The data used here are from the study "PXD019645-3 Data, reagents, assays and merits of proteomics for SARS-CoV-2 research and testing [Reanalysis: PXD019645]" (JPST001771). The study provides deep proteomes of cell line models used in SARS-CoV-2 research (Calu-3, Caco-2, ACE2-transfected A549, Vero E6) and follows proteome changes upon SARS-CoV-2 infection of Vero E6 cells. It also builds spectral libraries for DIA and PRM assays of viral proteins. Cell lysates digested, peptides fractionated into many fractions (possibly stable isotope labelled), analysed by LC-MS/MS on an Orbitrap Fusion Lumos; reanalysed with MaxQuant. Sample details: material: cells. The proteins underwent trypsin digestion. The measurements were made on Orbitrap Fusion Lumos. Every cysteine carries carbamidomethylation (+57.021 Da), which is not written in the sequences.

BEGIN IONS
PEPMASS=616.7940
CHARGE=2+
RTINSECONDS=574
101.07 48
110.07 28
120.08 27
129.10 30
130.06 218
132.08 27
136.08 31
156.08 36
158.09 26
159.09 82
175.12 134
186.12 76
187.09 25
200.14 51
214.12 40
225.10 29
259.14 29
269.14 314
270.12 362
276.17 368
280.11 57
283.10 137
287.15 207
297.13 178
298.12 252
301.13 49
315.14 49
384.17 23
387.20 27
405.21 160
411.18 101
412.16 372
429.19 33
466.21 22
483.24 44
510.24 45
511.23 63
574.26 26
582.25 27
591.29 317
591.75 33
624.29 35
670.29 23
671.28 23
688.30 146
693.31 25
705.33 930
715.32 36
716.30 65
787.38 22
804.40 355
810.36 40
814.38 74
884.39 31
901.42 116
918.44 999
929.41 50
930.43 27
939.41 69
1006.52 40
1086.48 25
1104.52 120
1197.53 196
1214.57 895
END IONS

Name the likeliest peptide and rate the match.
QWNVNWETR (firm, 99%)

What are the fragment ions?
918.44: y7
705.33: y5
412.16: b3-NH3
276.17: y2
804.40: y6
591.29: y4
298.12: b2-NH3
287.15: a2
297.13: b2-H2O
405.21: y3
688.30: y5-NH3
175.12: y1
1104.52: y8
901.42: y7-NH3
411.18: b3-H2O
159.09: imm. W
186.12: internal NV-CO
939.41: b7-H2O
511.23: b4-NH3
315.14: b2
301.13: internal WN
101.07: a1
510.24: b4-H2O
810.36: b6-H2O
214.12: internal NV
624.29: b5-H2O
429.19: b3
259.14: y2-NH3
387.20: y3-H2O
574.26: y4-NH3
158.09: y1-NH3

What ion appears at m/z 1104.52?
At m/z 1104.52: y8, corresponding to the last 8 residues (WNVNWETR), charge 1+.

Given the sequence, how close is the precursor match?
Compared with the calculated m/z (616.7940), the error amounts to 0.0 ppm.

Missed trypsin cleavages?
No missed sites.

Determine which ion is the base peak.
m/z 918.44 is due to y7, that is, the last 7 residues (NVNWETR), charge 1+.